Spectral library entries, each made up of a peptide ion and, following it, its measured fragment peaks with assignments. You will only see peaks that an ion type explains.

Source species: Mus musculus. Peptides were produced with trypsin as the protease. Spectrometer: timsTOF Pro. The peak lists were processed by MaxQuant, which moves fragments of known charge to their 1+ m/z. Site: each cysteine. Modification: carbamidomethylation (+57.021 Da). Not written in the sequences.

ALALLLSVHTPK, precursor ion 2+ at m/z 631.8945
211.118: 1 [internal HT-CO]
239.113: 3 [internal HT]
244.165: 7 [y2]
298.210: 6 [internal LAL]
324.165: 3 [internal SVH]
338.179: 5 [internal VHT]
341.253: 12 [a4]
345.212: 12 [y3]
369.249: 30 [b4]
411.297: 5 [internal LALL]
425.214: 11 [internal SVHT]
437.247: 7 [internal LSVH]
454.336: 6 [a5]
464.263: 10 [y4-H2O]
482.271: 20 [y4]
482.332: 11 [b5]
581.339: 10 [y5]
650.359: 8 [y6-H2O]
668.370: 68 [y6]
682.444: 5 [b7]
763.449: 27 [y7-H2O]
781.454: 100 [y7]
876.533: 14 [y8-H2O]
894.538: 81 [y8]
918.570: 3 [b9]
1007.620: 33 [y9]
1019.619: 4 [b10]
1060.653: 5 [y10-H2O]
1078.661: 36 [y10]
1191.741: 9 [y11]
1262.779: 25 [precursor]
Match confidence: 99%

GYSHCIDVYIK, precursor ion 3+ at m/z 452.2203
221.090: 12 [b2]
367.119: 18 [internal SHC-H2O]
378.166: 37 [internal DVY]
385.129: 80 [internal SHC]
389.147: 46 [internal CID]
423.260: 100 [y3]
488.216: 26 [internal CIDV]
522.328: 88 [y4]
524.263: 32 [y8 2+]
526.207: 28 [internal HCID]
548.190: 13 [internal YSHC]
577.215: 44 [a5]
605.212: 27 [b5]
637.355: 78 [y5]
750.443: 13 [y6]
833.318: 17 [b7]
910.467: 62 [y7]
932.381: 13 [b8]
1095.466: 7 [b9]
Match confidence: 99%

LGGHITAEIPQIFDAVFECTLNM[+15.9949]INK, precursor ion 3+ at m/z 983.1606
261.154: 5 [y2]
374.238: 5 [y3]
521.274: 6 [y4]
579.321: 3 [b6]
601.299: 9 [internal PQIFD]
635.318: 29 [y5]
672.333: 5 [internal PQIFDA]
779.407: 7 [b8]
849.445: 10 [y7]
892.488: 41 [b9]
970.001: 10 [b18 2+]
1009.478: 13 [y8]
1089.605: 3 [a11]
1117.597: 31 [b11]
1138.524: 13 [y9]
1230.683: 16 [b12]
1285.589: 21 [y10]
1349.753: 6 [a13]
1377.753: 3 [b13]
1492.777: 22 [b14]
1545.793: 3 [b15-H2O]
1563.814: 40 [b15]
1634.885: 5 [a16]
1644.861: 3 [b16-H2O]
1662.881: 50 [b16]
1809.958: 17 [b17]
2055.992: 12 [y17]
2081.006: 2 [b19-H2O]
2099.026: 8 [b19]
2200.076: 11 [b20]
2295.149: 7 [b21-H2O]
2313.154: 10 [b21]
2801.351: 6 [b25]
2947.476: 100 [precursor]
Match confidence: 99%

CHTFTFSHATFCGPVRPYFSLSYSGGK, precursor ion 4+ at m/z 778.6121
298.095: 4 [b2]
348.187: 1 [y4]
744.359: 1 [y20 3+]
863.348: 3 [b7-H2O]
881.360: 2 [b7]
990.427: 2 [a8]
1000.403: 2 [b8-H2O]
1018.419: 4 [b8]
1071.437: 2 [b9-H2O]
1089.456: 6 [b9]
1172.494: 2 [b10-H2O]
1190.504: 4 [b10]
1337.566: 1 [b11]
1614.824: 2 [y15]
1774.853: 5 [y16]
1906.842: 2 [b16]
1921.925: 7 [y17]
2022.970: 10 [y18]
2094.012: 7 [y19]
2231.081: 1 [y20]
2318.101: 2 [y21]
2496.145: 1 [b21-H2O]
2566.208: 3 [y23]
2713.278: 5 [y24]
2796.326: 3 [y25-H2O]
2814.334: 15 [y25]
2951.394: 4 [y26]
3111.418: 100 [precursor]
Match confidence: 99%

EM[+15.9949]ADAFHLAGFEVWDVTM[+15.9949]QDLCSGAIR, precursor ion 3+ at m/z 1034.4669
288.200: 1 [y2]
416.260: 2 [y4]
503.292: 4 [y5]
583.768: 2 [y10 2+]
663.322: 5 [y6]
776.404: 2 [y7]
891.433: 3 [y8]
1019.493: 3 [y9]
1166.527: 1 [y10]
1267.570: 6 [y11]
1434.634: 5 [b13]
1481.670: 1 [y13]
1620.715: 2 [b14]
1667.749: 4 [y14]
1735.740: 5 [b15]
1834.805: 6 [b16]
1935.850: 4 [b17]
2064.883: 2 [b18-H2O]
2082.889: 4 [b18]
2099.944: 1 [y18]
2210.948: 3 [b19]
2325.973: 2 [b20]
2422.036: 1 [b21-NH3]
2439.057: 3 [b21]
2599.072: 2 [b22]
3101.378: 100 [precursor]
Match confidence: 99%

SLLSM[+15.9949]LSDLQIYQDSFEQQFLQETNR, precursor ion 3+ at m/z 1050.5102
289.161: 15 [y2]
314.209: 8 [b3]
390.210: 31 [y3]
494.188: 6 [internal YQDS]
501.242: 7 [y4-H2O]
517.276: 7 [internal QQFL]
518.261: 7 [y8 2+]
519.251: 100 [y4]
530.265: 6 [b5-H2O]
548.275: 11 [b5]
573.292: 6 [y9-H2O 2+]
629.297: 13 [y5-H2O]
661.357: 46 [b6]
748.390: 9 [b7]
760.394: 56 [y6]
863.415: 12 [b8]
907.461: 45 [y7]
976.493: 20 [b9]
1014.974: 7 [y16-NH3 2+]
1104.560: 14 [b10]
1144.046: 8 [y18 2+]
1163.574: 23 [y9]
1217.644: 42 [b11]
1236.075: 12 [y20-H2O 2+]
1292.610: 76 [y10]
1301.622: 19 [y21 2+]
1380.700: 15 [b12]
1439.688: 26 [y11]
1526.718: 11 [y12]
1839.873: 22 [b16-H2O]
1932.878: 34 [y15]
2174.016: 10 [y17]
2243.045: 33 [b19]
2372.095: 12 [b20-H2O]
2489.164: 18 [y20]
2614.225: 7 [b22-NH3]
3149.506: 55 [precursor]
Match confidence: 99%